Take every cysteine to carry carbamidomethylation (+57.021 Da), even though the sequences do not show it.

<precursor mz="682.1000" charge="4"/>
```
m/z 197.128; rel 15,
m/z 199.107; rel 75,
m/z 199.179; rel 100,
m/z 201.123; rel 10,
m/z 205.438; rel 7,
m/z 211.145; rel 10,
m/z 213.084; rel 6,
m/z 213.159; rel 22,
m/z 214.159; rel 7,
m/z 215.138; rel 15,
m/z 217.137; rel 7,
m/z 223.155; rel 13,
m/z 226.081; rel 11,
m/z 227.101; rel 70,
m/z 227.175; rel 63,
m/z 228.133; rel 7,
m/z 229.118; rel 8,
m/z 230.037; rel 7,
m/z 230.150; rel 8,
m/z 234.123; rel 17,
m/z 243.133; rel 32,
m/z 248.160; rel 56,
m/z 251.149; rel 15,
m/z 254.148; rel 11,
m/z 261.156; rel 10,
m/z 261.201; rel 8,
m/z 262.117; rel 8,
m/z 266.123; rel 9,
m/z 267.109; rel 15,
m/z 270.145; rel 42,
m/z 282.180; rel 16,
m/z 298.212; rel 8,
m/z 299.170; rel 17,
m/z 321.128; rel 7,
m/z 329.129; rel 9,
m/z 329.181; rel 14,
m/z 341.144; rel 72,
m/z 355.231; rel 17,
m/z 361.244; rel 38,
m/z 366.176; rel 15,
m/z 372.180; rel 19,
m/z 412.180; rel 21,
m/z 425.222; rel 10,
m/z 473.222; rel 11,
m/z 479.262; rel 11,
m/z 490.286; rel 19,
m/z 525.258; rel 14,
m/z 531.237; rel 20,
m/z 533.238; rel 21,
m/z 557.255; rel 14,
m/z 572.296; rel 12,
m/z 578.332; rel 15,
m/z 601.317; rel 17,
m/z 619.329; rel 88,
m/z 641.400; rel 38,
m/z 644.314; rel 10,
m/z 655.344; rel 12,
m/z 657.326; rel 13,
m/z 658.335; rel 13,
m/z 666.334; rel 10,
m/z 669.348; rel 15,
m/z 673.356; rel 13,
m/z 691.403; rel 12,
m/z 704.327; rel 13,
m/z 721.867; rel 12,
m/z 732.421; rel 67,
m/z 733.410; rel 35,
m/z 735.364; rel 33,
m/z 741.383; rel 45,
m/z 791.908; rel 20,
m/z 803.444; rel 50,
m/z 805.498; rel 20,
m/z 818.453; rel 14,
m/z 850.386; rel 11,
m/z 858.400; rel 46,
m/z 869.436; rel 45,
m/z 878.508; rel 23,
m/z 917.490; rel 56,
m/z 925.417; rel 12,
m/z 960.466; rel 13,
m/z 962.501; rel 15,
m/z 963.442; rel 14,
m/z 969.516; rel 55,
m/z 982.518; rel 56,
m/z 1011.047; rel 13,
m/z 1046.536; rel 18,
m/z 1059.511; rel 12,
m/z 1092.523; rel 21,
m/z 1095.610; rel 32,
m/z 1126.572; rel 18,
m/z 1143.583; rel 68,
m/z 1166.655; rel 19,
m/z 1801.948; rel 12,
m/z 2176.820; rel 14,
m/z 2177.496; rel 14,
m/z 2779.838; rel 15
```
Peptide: LLAAHCIVGHQ(deam)HMIPENALEEITK
How sure: favoured
Close rivals: LLAAHCIVGHQHMIPENALEEITK isolated at M+1 (outside chance)
Deamidation and a 13C precursor both add about 1 Da.
Protein: Nuclear receptor-binding protein (NRBP1, Q9UHY1)
Protein positions: 335-358
Taxon: Homo sapiens
Assignments for the first candidate: a2 199.179, b2 227.175, y2-H2O 230.150, y2 248.160, b3 298.212, int(NAL) 299.170, int(PEN) 341.144, y3 361.244, int(PENA) 412.180, int(EEIT) 473.222, y4 490.286, y10++ 572.296, b11++ 601.317, y5 619.329, b6 666.334, y6 732.421, b13++ 735.364, b14++ 791.908, y7 803.444, y8 917.490, y9 1046.536, y10-NH3 1126.572, y10 1143.583

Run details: Derived from Homo sapiens. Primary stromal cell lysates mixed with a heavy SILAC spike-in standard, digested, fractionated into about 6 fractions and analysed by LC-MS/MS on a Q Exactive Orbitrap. Sample conditions: method: SILAC spike-in standard, Q Exactive LC-MS/MS. Proteolysis was carried out with trypsin. For these spectra the fragmentation method was HCD.